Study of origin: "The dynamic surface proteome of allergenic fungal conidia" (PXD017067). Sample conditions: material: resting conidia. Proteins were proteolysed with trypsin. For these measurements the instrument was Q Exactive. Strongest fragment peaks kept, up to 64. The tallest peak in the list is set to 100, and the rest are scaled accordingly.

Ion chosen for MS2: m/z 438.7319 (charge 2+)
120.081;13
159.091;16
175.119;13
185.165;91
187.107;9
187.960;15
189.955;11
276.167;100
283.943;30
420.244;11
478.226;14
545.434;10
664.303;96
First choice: VIWSDTR (99%)
Modifications: none | Precursor mass error: -1.0 ppm | Matched intensity: 77% | Bond coverage: 4 of 6 | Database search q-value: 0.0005 | Residues the ladder does not order: V1-I2, S4-D5
Peak assignments: 159.091 = imm(W), 175.119 = y1, 185.165 = a2, 276.167 = y2, 478.226 = y4, 664.303 = y5